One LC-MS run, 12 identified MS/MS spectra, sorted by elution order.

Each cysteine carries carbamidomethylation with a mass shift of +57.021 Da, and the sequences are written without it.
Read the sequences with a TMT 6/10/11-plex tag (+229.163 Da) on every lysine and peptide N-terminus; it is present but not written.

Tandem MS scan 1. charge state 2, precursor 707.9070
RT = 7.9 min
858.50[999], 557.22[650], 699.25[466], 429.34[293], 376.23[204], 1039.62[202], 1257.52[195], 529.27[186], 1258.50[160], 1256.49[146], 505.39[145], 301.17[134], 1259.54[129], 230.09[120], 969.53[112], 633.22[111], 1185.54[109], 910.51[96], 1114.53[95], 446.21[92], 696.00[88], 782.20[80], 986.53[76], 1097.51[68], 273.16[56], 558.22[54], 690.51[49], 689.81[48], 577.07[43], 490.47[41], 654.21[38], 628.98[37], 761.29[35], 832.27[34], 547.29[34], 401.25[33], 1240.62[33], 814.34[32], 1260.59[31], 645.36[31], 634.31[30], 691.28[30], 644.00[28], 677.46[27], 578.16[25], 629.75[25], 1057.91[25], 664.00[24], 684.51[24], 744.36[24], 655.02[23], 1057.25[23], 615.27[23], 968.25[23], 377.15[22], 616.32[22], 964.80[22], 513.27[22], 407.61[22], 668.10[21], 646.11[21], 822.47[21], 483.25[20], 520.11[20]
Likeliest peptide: AQQPQQEK
Confidence in the match: confident
Fragment annotation: 273.16 [a1+]; 301.17 [b1+]; 376.23 [y1+]; 377.15 [y1+ 13C]; 401.25 [a2+]; 429.34 [b2+]; 505.39 [y2+]; 529.27 [a3+]; 557.22 [b3+]; 558.22 [b3+ 13C]; 615.27 [y3-H2O+]; 633.22 [y3+]; 634.31 [y3+ 13C]; 654.21 [b4+]; 699.25 [parent-H2O++]; 744.36 [y4-NH3+]; 761.29 [y4+]; 858.50 [y5+]; 910.51 [b6+]; 969.53 [y6-NH3+]; 986.53 [y6+]; 1039.62 [b7+]; 1097.51 [y7-NH3+]; 1114.53 [y7+]

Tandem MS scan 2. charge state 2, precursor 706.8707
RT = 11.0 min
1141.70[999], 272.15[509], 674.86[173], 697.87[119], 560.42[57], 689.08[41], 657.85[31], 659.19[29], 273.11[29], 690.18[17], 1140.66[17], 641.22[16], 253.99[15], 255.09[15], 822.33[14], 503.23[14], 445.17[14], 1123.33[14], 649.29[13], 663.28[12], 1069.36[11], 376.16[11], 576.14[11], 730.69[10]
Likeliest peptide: TNPVSSGPGDPR
Confidence in the match: fairly confident
Fragment annotation: 272.15 [y2+]; 697.87 [parent-H2O++]; 1141.70 [b10+]

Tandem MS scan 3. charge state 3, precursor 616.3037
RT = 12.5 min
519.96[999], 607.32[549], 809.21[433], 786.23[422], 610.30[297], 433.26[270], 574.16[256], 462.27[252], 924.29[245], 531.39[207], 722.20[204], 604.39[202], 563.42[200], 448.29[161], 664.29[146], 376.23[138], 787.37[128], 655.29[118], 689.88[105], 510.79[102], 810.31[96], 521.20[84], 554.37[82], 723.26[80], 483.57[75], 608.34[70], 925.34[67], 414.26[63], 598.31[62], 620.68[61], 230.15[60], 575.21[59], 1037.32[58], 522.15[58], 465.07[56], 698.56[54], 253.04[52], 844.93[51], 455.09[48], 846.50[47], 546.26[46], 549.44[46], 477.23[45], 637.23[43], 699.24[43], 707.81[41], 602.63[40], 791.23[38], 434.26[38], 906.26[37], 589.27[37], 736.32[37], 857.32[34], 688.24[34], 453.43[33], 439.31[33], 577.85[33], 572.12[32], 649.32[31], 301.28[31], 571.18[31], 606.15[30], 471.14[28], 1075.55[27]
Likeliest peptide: ALCPDHDSDSSGK
Confidence in the match: confident
Fragment annotation: 376.23 [y1+]; 414.26 [b2+]; 433.26 [y2+]; 434.26 [y2+ 13C]; 462.27 [b6++]; 510.79 [b7-H2O++]; 519.96 [b7++ or y3+]; 531.39 [y8++]; 546.26 [a3+]; 554.37 [b8-H2O++]; 563.42 [b8++]; 574.16 [b3+]; 575.21 [b3+ 13C]; 607.32 [y4+]; 608.34 [y4+ 13C]; 610.30 [parent-H2O+++]; 620.68 [b9++]; 637.23 [y10++]; 655.29 [b10-H2O++]; 664.29 [b10++]; 707.81 [b11++]; 722.20 [y5+]; 723.26 [y5+ 13C]; 736.32 [b12++]; 786.23 [b5+]; 787.37 [b5+ 13C]; 809.21 [y6+]; 810.31 [y6+ 13C]; 924.29 [y7+]; 925.34 [y7+ 13C]

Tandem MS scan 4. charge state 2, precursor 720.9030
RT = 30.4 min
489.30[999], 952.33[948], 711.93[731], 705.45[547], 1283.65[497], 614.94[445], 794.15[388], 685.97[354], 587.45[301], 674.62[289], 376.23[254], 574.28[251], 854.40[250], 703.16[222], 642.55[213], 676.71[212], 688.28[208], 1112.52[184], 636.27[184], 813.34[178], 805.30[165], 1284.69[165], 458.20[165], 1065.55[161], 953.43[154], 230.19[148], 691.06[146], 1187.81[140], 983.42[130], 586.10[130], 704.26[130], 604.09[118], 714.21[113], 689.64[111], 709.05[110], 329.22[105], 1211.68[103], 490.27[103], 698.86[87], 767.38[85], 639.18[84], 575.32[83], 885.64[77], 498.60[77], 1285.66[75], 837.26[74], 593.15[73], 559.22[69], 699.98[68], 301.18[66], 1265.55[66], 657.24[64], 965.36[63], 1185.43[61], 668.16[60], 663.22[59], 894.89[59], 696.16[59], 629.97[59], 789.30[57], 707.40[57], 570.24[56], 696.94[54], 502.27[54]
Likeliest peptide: VEESYDLK
Confidence in the match: confident
Fragment annotation: 301.18 [a1+]; 329.22 [b1+]; 376.23 [y1+]; 458.20 [b2+]; 489.30 [y2+]; 490.27 [y2+ 13C]; 559.22 [a3+]; 570.24 [b3-NH3+]; 587.45 [b3+]; 657.24 [b4-NH3+]; 711.93 [parent-H2O++]; 767.38 [y4+]; 837.26 [b5+]; 854.40 [y5+]; 952.33 [b6+]; 953.43 [b6+ 13C]; 965.36 [y6-H2O+]; 983.42 [y6+]; 1065.55 [b7+]; 1112.52 [y7+]

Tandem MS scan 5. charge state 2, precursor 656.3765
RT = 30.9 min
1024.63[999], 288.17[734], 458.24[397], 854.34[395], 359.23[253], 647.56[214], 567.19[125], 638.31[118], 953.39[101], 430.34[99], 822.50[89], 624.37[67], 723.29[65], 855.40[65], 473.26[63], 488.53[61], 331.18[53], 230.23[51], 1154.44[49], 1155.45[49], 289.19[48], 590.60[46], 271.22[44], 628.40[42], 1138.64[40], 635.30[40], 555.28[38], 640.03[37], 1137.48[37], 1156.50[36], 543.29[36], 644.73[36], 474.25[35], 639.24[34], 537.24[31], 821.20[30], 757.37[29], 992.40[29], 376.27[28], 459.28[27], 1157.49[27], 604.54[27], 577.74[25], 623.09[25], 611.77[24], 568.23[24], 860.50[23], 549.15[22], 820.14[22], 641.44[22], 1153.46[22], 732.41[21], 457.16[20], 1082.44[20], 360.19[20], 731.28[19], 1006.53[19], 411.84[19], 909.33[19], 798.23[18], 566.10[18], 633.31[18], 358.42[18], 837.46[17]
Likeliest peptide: EVPPAVSDIR
Confidence in the match: confident
Fragment annotation: 271.22 [y2-NH3+]; 288.17 [y2+]; 331.18 [a1+]; 359.23 [b1+]; 360.19 [b1+ 13C]; 430.34 [a2+]; 458.24 [b2+]; 459.28 [b2+ 13C]; 473.26 [y4-NH3+]; 537.24 [b3-H2O+]; 555.28 [b3+]; 624.37 [a4+]; 647.56 [parent-H2O++]; 723.29 [b5+]; 757.37 [y7+]; 822.50 [b6+]; 854.34 [y8+]; 855.40 [y8+ 13C]; 953.39 [y9+]; 1006.53 [b8-H2O+]; 1024.63 [b8+]; 1137.48 [b9+]

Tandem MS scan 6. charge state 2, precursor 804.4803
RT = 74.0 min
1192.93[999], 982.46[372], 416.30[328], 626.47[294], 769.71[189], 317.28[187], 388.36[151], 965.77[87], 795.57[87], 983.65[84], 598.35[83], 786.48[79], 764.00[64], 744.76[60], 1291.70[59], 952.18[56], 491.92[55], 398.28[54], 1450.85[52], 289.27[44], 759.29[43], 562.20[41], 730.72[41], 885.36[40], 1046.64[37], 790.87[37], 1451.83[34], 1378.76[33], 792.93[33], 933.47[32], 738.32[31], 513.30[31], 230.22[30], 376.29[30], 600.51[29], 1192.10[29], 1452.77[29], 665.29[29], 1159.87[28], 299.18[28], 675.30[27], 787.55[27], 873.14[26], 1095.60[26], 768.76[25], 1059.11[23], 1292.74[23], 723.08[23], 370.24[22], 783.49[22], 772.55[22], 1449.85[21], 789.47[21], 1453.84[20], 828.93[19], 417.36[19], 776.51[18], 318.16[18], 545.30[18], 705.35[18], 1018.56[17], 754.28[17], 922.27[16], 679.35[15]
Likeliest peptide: SVPLPPLILNCR
Confidence in the match: confident
Fragment annotation: 289.27 [a1+]; 317.28 [b1+]; 388.36 [a2+]; 398.28 [b2-H2O+]; 416.30 [b2+]; 417.36 [b2+ 13C]; 491.92 [y8++]; 513.30 [b3+]; 562.20 [y4+]; 598.35 [a4+]; 626.47 [b4+]; 675.30 [y5+]; 705.35 [b5-H2O+]; 795.57 [parent-H2O++]; 885.36 [y7+]; 933.47 [b7+]; 982.46 [y8+]; 983.65 [y8+ 13C]; 1046.64 [b8+]; 1095.60 [y9+]; 1159.87 [b9+]; 1192.93 [y10+]; 1291.70 [y11+]; 1292.74 [y11+ 13C]

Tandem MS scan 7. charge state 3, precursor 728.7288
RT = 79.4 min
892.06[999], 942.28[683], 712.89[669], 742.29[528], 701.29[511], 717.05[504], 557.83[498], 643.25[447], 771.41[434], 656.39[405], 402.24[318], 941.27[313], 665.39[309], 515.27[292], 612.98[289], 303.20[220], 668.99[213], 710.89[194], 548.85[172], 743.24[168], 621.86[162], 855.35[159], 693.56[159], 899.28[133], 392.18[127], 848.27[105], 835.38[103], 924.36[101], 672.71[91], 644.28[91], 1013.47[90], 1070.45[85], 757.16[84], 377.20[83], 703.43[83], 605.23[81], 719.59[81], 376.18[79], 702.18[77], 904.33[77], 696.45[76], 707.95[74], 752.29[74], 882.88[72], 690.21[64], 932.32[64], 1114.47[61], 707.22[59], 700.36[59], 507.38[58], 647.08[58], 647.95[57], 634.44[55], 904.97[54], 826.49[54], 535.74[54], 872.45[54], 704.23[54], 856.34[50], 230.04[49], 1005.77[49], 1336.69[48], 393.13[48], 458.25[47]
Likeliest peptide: EVFFM[+15.9949]NTQSIVQLVQR
Confidence in the match: confident
Fragment annotation: 303.20 [y2+ or b3++]; 402.24 [y3+]; 458.25 [b2+]; 515.27 [y4+]; 535.74 [y9++]; 557.83 [b7++]; 605.23 [b3+]; 612.98 [b8-H2O++]; 621.86 [b8++]; 634.44 [y11-H2O++]; 643.25 [y5+]; 644.28 [y5+ 13C]; 656.39 [b9-H2O++]; 665.39 [b9++]; 707.95 [y12-H2O++]; 712.89 [b10-H2O++]; 717.05 [y12++]; 742.29 [y6+]; 743.24 [y6+ 13C]; 752.29 [b4+]; 771.41 [b11++]; 826.49 [b12-H2O++]; 835.38 [b12++]; 855.35 [y7+]; 856.34 [y7+ 13C]; 882.88 [b13-H2O++]; 892.06 [b13++]; 899.28 [b5+]; 904.33 [y15-H2O++]; 924.36 [y8-H2O+]; 932.32 [b14-H2O++]; 941.27 [b14++]; 942.28 [y8+]; 1013.47 [b6+]; 1070.45 [y9+]; 1114.47 [b7+]

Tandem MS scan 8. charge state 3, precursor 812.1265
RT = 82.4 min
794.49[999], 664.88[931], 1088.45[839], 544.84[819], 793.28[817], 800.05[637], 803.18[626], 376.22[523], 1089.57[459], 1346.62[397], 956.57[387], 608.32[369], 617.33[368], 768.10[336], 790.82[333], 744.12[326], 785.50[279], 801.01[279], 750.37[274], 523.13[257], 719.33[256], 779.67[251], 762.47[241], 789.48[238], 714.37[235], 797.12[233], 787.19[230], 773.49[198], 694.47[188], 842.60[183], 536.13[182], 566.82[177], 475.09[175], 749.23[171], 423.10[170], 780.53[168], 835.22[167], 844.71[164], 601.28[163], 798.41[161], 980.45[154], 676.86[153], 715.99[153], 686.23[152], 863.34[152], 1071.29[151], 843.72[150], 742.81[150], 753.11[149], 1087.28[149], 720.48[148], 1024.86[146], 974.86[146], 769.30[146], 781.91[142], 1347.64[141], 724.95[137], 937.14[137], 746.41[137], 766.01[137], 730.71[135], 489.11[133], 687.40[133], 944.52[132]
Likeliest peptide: MSFVVPNQTLPQLNIM[+15.9949]K
Confidence in the match: confident
Fragment annotation: 376.22 [y1+]; 523.13 [y2+]; 544.84 [y7++]; 566.82 [b8++]; 601.28 [y8++]; 608.32 [b9-H2O++]; 617.33 [b9++]; 664.88 [b10-H2O++]; 715.99 [y10++]; 750.37 [y4+]; 793.28 [b5+]; 863.34 [y5+]; 956.57 [b15++]; 1088.45 [y7+]; 1089.57 [y7+ 13C]; 1346.62 [b10+]; 1347.64 [b10+ 13C]

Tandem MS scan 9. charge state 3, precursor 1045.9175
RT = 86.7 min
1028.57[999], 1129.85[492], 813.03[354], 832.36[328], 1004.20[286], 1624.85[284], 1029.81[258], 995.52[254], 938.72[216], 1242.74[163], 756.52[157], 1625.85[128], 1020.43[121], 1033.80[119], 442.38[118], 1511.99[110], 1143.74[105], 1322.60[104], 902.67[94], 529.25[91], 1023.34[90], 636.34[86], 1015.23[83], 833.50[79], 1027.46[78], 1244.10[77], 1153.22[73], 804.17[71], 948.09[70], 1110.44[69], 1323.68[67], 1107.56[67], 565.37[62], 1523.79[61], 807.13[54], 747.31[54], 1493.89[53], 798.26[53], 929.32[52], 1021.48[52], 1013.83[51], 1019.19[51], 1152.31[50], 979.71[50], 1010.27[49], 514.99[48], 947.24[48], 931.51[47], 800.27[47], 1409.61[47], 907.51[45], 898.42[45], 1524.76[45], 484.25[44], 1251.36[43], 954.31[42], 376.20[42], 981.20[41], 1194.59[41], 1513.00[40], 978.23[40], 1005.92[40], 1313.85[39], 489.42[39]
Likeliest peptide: VISPSSGYSSQSNTPTALTPVPVFLK
Confidence in the match: confident
Fragment annotation: 376.20 [y1+]; 442.38 [b2+]; 489.42 [y2+]; 514.99 [y7++]; 529.25 [b3+]; 565.37 [y8++]; 636.34 [y3+]; 756.52 [y12++]; 800.27 [b6+]; 807.13 [y13++]; 813.03 [b14++]; 832.36 [y5+]; 833.50 [y5+ 13C]; 907.51 [y15++]; 931.51 [y6+]; 938.72 [b17-H2O++]; 1004.20 [b18++]; 1015.23 [y17++]; 1020.43 [b8+]; 1021.48 [b8+ 13C]; 1028.57 [y7+]; 1107.56 [b9+]; 1129.85 [y8+]; 1143.74 [b21-H2O++]; 1194.59 [b10+]; 1242.74 [y9+]; 1313.85 [y10+]; 1322.60 [b11+]; 1323.68 [b11+ 13C]; 1409.61 [b12+]; 1493.89 [y12-H2O+]; 1511.99 [y12+]; 1513.00 [y12+ 13C]; 1523.79 [b13+]; 1524.76 [b13+ 13C]; 1624.85 [b14+]; 1625.85 [b14+ 13C]

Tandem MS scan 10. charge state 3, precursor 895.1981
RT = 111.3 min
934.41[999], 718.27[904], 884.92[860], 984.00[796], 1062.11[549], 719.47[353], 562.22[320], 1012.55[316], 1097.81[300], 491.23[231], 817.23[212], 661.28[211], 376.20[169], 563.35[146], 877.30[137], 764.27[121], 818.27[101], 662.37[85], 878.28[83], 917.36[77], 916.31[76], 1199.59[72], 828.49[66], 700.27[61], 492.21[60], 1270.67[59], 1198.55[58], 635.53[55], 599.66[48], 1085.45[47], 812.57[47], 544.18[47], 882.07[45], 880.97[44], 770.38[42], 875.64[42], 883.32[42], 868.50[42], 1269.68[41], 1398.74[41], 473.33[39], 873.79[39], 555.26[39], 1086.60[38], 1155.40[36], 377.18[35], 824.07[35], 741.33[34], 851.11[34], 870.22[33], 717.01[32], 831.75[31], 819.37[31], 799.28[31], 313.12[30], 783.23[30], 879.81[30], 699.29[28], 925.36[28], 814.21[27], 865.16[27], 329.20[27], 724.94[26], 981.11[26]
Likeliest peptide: VLLSVACILAQEQLVVGVADK
Confidence in the match: confident
Fragment annotation: 329.20 [b1+]; 376.20 [y1+]; 377.18 [y1+ 13C]; 491.23 [y2+]; 492.21 [y2+ 13C]; 544.18 [y3-H2O+]; 555.26 [b3+]; 562.22 [y3+]; 563.35 [y3+ 13C]; 661.28 [y4+]; 662.37 [y4+ 13C]; 700.27 [y5-H2O+]; 718.27 [y5+]; 719.47 [y5+ 13C]; 741.33 [b5+]; 764.27 [b12++]; 812.57 [b6+]; 817.23 [y6+]; 818.27 [y6+ 13C]; 884.92 [b14++]; 934.41 [b15++]; 984.00 [b16++]; 1062.11 [b18++]; 1085.45 [b8+]; 1086.60 [b8+ 13C]; 1198.55 [b9+]; 1269.68 [b10+]

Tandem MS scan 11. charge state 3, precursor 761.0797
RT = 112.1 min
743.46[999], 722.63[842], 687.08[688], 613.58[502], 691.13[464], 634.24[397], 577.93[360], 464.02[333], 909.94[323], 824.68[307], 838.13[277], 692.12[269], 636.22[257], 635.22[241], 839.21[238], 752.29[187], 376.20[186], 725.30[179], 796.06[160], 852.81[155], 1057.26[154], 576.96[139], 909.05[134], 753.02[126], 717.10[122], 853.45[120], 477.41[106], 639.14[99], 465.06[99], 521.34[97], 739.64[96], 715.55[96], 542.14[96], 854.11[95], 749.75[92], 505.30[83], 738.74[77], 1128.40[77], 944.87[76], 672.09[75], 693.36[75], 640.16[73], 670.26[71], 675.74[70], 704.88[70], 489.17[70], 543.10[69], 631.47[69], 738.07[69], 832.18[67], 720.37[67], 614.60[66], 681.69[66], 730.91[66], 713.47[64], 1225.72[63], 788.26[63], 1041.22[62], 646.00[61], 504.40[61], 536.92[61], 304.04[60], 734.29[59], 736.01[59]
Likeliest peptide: QLASGLLELAFAFGGLCER
Confidence in the match: fairly confident
Fragment annotation: 304.04 [y2+]; 464.02 [y3+]; 465.06 [y3+ 13C]; 521.34 [b8++]; 542.14 [b3+]; 576.96 [y4+]; 577.93 [b9++]; 613.58 [b10++]; 634.24 [y5+]; 687.08 [b11++]; 691.13 [y6+]; 692.12 [y6+ 13C]; 713.47 [b12-H2O++]; 722.63 [b12++]; 796.06 [b13++]; 824.68 [b14++]; 838.13 [y7+]; 852.81 [b15++]; 909.05 [y8+]; 909.94 [b16++]; 1225.72 [b10+]

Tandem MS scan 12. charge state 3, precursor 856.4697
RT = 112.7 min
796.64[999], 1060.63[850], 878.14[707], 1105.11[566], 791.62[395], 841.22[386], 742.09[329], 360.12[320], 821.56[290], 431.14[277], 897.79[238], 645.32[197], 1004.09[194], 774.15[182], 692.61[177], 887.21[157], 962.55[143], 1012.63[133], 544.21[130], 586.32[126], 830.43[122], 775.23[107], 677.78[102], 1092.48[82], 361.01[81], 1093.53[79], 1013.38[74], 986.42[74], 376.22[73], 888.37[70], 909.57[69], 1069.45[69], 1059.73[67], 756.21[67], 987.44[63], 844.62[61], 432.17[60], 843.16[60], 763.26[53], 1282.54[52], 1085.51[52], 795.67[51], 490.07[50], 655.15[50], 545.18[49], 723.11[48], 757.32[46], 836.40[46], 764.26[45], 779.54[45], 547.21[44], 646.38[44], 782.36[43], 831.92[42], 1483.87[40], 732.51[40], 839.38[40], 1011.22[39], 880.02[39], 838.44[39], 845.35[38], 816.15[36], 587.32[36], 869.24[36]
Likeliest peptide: LAVDTDTFSFGVVVLETLAGQR
Confidence in the match: fairly confident
Fragment annotation: 360.12 [y3+]; 361.01 [y3+ 13C]; 431.14 [y4+]; 432.17 [y4+ 13C]; 544.21 [y5+]; 545.18 [y5+ 13C]; 645.32 [y6+]; 646.38 [y6+ 13C]; 692.61 [b11++]; 742.09 [b12++]; 774.15 [y7+]; 775.23 [y7+ 13C]; 782.36 [b13-H2O++]; 791.62 [b13++]; 831.92 [b14-H2O++]; 841.22 [b14++]; 897.79 [b15++]; 986.42 [y9+]; 1012.63 [b17++]; 1085.51 [y10+]; 1092.48 [b8+]

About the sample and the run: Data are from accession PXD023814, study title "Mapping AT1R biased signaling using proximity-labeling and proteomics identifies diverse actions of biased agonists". Material from Homo sapiens was analysed. Doxycycline-induced AT1R-APEX cells, biotin-phenol/H2O2 labeling, TCA precipitation, streptavidin enrichment, LysC/trypsin on-bead digestion, SL-TMT labeling and pooling, Sep-Pak C18; Orbitrap Fusion / Fusion Lumos LC-MS/MS. The sample: material: cells (streptavidin-enriched proximity-labeled proteins); genotype: doxycycline-inducible AT1R-APEX overexpression; extract: biotin-streptavidin enrichment; method: TMT multiplexed labeling, Orbitrap. Digestion enzyme: trypsin. The peptide ions were fragmented by CID. Fragments were measured at unit resolution, so match them within 0.5 m/z.